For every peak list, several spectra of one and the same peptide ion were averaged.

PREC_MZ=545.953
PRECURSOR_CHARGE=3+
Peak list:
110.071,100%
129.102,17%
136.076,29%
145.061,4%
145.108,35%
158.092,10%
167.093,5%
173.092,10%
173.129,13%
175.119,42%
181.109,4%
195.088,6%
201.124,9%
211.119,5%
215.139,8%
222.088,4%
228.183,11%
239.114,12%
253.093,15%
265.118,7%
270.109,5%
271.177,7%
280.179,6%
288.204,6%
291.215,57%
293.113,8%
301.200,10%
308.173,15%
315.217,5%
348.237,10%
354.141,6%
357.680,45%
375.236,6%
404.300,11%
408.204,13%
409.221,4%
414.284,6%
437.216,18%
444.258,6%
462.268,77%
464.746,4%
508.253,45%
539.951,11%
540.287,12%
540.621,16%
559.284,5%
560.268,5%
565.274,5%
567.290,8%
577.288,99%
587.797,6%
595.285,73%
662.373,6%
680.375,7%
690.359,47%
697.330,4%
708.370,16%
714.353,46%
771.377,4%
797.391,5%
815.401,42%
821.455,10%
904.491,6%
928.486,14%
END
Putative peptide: (itraq4)-YEASILTHDSSIR
Match confidence: 0.99
Elemental formula: C68[13C]3H114N19[15N]O24 | Share of listed intensity explained: 75% | Backbone bonds with an ion: 11 of 12
Ion assignments: 110.071 = immonium H; 462.268 = y4; 595.285 = b4; 690.359 = b5-H2O; 714.353 = y6; 357.680 = y6++; 508.253 = b3; 175.119 = y1; 815.401 = y7; 145.108 = cleaved tag; 136.076 = immonium Y; 437.216 = b2; 708.370 = b5; 540.621 = prec-H2O+++ 2nd isotope; 253.093 = int. HD; 308.173 = b1; 928.486 = y8; 408.204 = y7++; 173.129 = int. SI-CO; 540.287 = prec-H2O+++ isotope; 239.114 = int. TH; 539.951 = prec-H2O+++; 821.455 = b6; 158.092 = y1-NH3; 201.124 = int. SI; 567.290 = a4; 215.139 = int. LT; 680.375 = a5; 271.177 = y2-NH3; 280.179 = a1; 904.491 = b7-H2O; 587.797 = b9++; 288.204 = y2; 375.236 = y3; 354.141 = int. THD; 444.258 = y4-H2O; 559.284 = y5-H2O; 797.391 = y7-H2O; 560.268 = y5-NH3; 211.119 = int. TH-CO; 697.330 = y6-NH3; 464.746 = y8++; 409.221 = a2

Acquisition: The sample under study is from Plasmodium falciparum. The data were collected using HCD fragmentation.